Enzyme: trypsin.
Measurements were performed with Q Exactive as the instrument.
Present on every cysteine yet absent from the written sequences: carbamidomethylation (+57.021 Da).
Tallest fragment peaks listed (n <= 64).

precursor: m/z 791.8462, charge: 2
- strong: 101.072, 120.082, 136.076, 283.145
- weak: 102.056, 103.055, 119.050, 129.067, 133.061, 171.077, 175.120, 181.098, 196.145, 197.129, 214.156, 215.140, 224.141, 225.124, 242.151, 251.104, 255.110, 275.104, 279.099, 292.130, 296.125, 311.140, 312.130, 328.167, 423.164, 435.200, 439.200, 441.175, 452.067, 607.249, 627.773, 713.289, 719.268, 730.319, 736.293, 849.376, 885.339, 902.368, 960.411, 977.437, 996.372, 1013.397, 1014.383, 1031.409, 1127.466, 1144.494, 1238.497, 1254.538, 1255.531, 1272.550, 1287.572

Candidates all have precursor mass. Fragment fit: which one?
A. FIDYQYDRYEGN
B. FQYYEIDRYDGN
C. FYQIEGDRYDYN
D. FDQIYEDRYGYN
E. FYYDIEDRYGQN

FYQIEGDRYDYN, labeled C. Matched b and y ions by option: 1 for A, 3 for B, 10 for C, 3 for D and 3 for E.

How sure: 0.99
Fragment assignments: [(136.076, "immonium Y"), (120.082, "immonium F"), (283.145, "a2+"), (101.072, "immonium Q"), (1031.409, "y8+"), (1144.494, "y9+"), (902.368, "y7+"), (311.140, "b2+"), (133.061, "y1+"), (292.130, "YQ internal"), (439.200, "b3+"), (1014.383, "y8-NH3+"), (1255.531, "y10-NH3+"), (1127.466, "y9-NH3+"), (214.156, "QI-CO internal"), (885.339, "y7-NH3+"), (730.319, "y5+"), (1287.572, "b10+"), (279.099, "y2-NH3+"), (1272.550, "y10+"), (296.125, "y2+"), (242.151, "QI internal"), (713.289, "y5-NH3+"), (1013.397, "y8-H2O+"), (102.056, "immonium E"), (435.200, "DRY internal"), (627.773, "y10-H2O++"), (1254.538, "y10-H2O+")]